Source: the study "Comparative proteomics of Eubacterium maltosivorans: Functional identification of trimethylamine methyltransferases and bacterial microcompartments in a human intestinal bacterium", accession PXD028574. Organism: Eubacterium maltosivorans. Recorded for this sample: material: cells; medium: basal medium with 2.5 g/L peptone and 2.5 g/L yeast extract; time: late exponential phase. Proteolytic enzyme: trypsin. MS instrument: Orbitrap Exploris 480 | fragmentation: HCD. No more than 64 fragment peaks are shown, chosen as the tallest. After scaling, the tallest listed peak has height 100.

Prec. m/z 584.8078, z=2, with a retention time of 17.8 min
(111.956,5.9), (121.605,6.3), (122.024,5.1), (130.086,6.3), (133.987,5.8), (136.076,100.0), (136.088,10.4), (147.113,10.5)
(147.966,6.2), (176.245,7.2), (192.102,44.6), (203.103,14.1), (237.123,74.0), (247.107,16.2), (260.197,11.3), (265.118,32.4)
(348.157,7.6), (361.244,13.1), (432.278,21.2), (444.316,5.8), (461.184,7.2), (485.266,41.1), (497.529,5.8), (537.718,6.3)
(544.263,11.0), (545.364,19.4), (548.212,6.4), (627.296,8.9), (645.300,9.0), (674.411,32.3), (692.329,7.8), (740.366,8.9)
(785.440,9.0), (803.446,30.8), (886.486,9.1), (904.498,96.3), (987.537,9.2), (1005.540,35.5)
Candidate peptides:
1. YTTEEIATIK [0.99]
Mods: none
Monoisotopic mass: 1167.6023 Da
Matched intensity: 73%
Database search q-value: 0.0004
What each peak is: 130.086 y1-NH3 | 136.076 imm Y | 147.113 y1 | 203.103 internal TT | 237.123 a2 | 247.107 b2-H2O | 260.197 y2 | 265.118 b2 | 348.157 b3-H2O | 361.244 y3 | 432.278 y4 | 461.184 internal TTEE | 545.364 y5 | 674.411 y6 | 785.440 y7-H2O | 803.446 y7 | 886.486 y8-H2O | 904.498 y8 | 987.537 y9-H2O | 1005.540 y9